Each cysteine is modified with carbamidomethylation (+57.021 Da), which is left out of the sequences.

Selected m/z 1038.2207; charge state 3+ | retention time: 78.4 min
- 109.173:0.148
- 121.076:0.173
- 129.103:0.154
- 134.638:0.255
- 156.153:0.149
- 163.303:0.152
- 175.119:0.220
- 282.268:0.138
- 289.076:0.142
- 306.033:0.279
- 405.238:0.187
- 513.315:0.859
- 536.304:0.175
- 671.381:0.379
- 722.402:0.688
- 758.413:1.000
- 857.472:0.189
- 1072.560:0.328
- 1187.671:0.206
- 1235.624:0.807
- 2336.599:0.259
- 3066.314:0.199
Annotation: 175.119 [y1+]; 513.315 [y4+]; 536.304 [b9-NH3++]; 671.381 [y6+]; 722.402 [b13++]; 758.413 [y7+]; 857.472 [y8+]; 1072.560 [y10+]; 1187.671 [b10+]; 1235.624 [y11+]
Match: FRQIEVLTTVANAFSSLYSQVSGTPLQR - high
Chemical formula: C139H222N38O43
Calculated mass: 3111.6353 Da
Precursor error: +1.6 ppm
Explained intensity: 68%
Cleavages seen: 9 of 27
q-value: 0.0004
Protein match: Protein ITPRID2 (ITPRID2, P28290)
Taxon: Homo sapiens
Order not fixed by the main ion series: F1-V10, A11-A13, F14-L17, S19-Q20, G23-T24, P25-Q27

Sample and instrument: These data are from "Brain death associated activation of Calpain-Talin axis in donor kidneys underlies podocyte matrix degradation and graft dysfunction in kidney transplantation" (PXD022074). Sample species: Homo sapiens. Conditions of this sample: run type: fraction series; material: kidney cortex biopsy, pooled; fraction: gel slice 05. Protein digestion was performed with trypsin. MS instrument: Q Exactive HF.